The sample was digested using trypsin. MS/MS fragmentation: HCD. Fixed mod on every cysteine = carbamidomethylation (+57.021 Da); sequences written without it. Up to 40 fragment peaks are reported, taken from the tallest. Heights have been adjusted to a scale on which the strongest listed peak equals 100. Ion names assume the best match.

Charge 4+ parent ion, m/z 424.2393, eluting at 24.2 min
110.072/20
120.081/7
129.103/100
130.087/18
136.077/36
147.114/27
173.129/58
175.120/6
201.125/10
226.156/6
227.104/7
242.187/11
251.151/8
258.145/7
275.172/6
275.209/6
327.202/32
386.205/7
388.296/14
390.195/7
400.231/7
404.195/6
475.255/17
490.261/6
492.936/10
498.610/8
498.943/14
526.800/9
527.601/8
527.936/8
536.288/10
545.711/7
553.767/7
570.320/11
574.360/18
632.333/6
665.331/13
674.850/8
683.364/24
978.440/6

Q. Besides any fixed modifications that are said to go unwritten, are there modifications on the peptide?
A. None to report.

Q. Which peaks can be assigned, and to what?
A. 147.114 (y1 +K) | 275.209 (y2 +K) | 388.296 (y3 +L) | 574.360 (y5 +AD) | 526.800 (y10++) | 570.320 (y11++ +S) | 683.364 (y13++ +PE) | 498.610 (y14+++ +K) | 201.125 (b2 +SL) | 129.103 (y1-H2O) | 130.087 (y1-NH3) | 674.850 (y13-NH3++) | 173.129 (a2) | 110.072 (immonium H) | 498.943 (y14+++ M+1)

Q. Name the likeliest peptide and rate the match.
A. SLKPESGGNHIADLKK 0.99

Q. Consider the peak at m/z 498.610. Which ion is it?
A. The ion at m/z 498.610 is y14+++, corresponding to the last 14 residues (KPESGGNHIADLKK), charge 3+.

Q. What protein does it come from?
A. Tyrosine-protein kinase JAK1 (JAK1, P23458), residues 909 to 924.

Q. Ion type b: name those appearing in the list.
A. b2.